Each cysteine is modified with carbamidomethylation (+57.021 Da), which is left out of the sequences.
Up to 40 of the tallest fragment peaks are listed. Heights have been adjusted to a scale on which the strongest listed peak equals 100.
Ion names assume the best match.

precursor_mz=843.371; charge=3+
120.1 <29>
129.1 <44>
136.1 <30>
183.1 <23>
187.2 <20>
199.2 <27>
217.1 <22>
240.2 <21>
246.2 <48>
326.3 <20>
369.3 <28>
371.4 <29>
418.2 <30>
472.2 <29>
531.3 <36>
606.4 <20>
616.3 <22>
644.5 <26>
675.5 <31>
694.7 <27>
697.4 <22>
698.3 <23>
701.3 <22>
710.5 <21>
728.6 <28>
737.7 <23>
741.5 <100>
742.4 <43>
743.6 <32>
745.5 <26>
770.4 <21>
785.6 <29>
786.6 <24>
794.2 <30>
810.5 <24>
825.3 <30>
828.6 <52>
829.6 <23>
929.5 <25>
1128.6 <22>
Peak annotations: y2 at 246.2, y4 at 418.2, y5 at 531.3, y7 at 741.5, y7²⁺ at 371.4, y8 at 828.6, y9 at 929.5, y13²⁺ at 701.3, b5 at 606.4, y6 or y12²⁺ at 644.5, b21-H3PO4²⁺ or b9 at 1128.6, imm(F) at 120.1, imm(Y) at 136.1, y7+i at 742.4, y8+i at 829.6
Top hit: ASYHFS(+79.97)PEELDENTSPLLGDAR
ID confidence: 95%
Modified residues: phosphorylation on S6
Formula: C106H159N28O42P
Theoretical neutral mass: 2527.0904 Da
Bond coverage: 8 of 21
Taxon: Homo sapiens

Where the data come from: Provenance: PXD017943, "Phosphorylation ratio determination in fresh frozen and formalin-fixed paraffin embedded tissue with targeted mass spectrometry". The sample is from Homo sapiens. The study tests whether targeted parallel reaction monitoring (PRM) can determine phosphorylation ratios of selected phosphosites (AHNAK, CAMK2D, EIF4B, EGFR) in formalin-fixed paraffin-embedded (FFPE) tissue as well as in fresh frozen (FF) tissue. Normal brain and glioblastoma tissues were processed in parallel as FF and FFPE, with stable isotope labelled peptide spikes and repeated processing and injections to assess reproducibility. Spectra from Orbitrap Fusion Lumos. Expect fragment mass errors of up to 0.5 m/z.